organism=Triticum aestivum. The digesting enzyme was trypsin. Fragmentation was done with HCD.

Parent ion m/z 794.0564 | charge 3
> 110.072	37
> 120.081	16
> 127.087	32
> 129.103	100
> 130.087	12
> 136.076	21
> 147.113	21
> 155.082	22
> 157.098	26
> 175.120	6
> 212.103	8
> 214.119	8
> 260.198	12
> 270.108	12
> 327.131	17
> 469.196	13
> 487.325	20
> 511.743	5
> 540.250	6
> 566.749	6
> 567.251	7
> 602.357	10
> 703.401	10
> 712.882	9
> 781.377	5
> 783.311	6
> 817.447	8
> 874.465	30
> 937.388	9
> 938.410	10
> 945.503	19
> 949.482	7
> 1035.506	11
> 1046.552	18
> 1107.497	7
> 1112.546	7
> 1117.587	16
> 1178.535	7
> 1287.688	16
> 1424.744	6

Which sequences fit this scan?
GVGPGDFYYHGLATAGNTN(deam)NLIK
Certainty: 0.95

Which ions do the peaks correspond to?
147.113 -> y1; 260.198 -> y2; 487.325 -> y4; 602.357 -> y5; 703.401 -> y6; 817.447 -> y7; 874.465 -> y8; 945.503 -> y9; 1046.552 -> y10; 1117.587 -> y11; 1287.688 -> y13; 1424.744 -> y14; 712.882 -> y14++; 949.482 -> y17++; 1035.506 -> y19++; 1112.546 -> y21++; 157.098 -> b2; 214.119 -> b3; 130.087 -> y1-NH3; 938.410 -> b9-H2O; 566.749 -> b11-H2O++; 129.103 -> a2; 127.087 -> int GP-CO; 155.082 -> int GP; 212.103 -> int GPG; 270.108 -> int PGD; 327.131 -> int GPGD; 110.072 -> imm(H); 120.081 -> imm(F); 136.076 -> imm(Y); 567.251 -> b11-H2O++ iso1